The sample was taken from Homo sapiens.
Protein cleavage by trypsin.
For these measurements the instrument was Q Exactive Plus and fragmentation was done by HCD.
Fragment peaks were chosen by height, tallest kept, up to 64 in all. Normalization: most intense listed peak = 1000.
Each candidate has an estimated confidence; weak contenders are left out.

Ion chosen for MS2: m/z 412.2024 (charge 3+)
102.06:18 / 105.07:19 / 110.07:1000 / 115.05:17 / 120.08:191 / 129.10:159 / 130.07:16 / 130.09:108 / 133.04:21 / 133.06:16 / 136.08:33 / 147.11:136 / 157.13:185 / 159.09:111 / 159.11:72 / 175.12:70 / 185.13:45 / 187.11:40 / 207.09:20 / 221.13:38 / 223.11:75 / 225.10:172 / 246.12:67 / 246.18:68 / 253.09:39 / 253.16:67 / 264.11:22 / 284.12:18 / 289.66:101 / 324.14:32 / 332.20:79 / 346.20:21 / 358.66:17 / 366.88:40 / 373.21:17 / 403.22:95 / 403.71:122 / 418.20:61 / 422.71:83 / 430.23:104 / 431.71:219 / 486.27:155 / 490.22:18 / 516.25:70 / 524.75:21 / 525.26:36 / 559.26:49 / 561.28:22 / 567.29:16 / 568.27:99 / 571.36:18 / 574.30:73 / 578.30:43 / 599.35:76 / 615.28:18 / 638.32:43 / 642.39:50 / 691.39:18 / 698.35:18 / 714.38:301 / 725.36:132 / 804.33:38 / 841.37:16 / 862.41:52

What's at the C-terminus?
The residue is lysine (K).

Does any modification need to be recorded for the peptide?
No, there is none to report.

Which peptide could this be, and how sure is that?
1. VSWHSAHGPEK - firm

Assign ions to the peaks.
147.11 [y1]; 373.21 [y3]; 430.23 [y4]; 567.29 [y5]; 638.32 [y6]; 725.36 [y7]; 431.71 [y8^2+]; 524.75 [y9^2+]; 568.27 [y10^2+]; 187.11 [b2]; 129.10 [y1-H2O]; 130.09 [y1-NH3]; 130.07 [y2-NH3^2+]; 422.71 [y8-H2O^2+]; 559.26 [y10-H2O^2+]; 159.11 [a2]; 207.09 [internal HS-H2O]; 225.10 [internal HS]; 284.12 [internal GPE]; 324.14 [internal WH]; 102.06 [Imm-E]; 110.07 [Imm-H]; 159.09 [Imm-W]